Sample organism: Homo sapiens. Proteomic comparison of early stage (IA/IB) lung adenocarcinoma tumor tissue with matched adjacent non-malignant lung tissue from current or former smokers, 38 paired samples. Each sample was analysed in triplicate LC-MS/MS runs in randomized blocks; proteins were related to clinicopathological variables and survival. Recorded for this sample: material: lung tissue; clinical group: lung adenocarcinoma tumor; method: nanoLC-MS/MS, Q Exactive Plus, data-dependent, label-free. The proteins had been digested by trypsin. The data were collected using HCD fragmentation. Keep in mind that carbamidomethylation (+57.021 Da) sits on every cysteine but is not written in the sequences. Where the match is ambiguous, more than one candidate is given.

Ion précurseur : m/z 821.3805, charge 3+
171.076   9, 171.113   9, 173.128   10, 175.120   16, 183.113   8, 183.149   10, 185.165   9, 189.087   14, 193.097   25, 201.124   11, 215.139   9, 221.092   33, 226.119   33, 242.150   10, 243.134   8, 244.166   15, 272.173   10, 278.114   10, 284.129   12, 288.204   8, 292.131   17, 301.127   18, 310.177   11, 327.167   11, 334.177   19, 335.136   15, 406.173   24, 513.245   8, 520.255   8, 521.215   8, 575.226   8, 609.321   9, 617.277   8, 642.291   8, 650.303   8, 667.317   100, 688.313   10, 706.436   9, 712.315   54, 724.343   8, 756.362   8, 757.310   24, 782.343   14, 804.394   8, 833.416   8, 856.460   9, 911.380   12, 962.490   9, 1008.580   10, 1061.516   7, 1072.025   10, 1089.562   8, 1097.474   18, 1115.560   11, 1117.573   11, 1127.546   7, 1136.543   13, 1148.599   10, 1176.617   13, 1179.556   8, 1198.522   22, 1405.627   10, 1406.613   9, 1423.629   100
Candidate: GYIWNYGAIPQTWEDPGHNDK as its M+1 isotope
How sure: 0.90
Formula: C113H153N29O34
Bond coverage: 10 of 20
Protein's organism: Homo sapiens
Residues the ladder does not order: G1-Y2, N5-I9, P10-Q11, P16-G17, H18-K21
Peak assignments: 513.245 y4, 667.317 y6, 782.343 y7, 911.380 y8, 1097.474 y9, 1198.522 y10, 1423.629 y12, 712.315 y12²⁺, 221.092 b2, 334.177 b3, 520.255 b4, 1405.627 y12-H2O, 1406.613 y12-NH3, 617.277 b5-NH3, 193.097 a2, 226.119 internal-PQ, 242.150 internal-GAI, 278.114 internal-NY, 292.131 internal-YGA, 301.127 internal-WN, 327.167 internal-PQT, 335.136 internal-NYG, 406.173 internal-NYGA, 521.215 internal-WNYG, 642.291 internal-PQTWE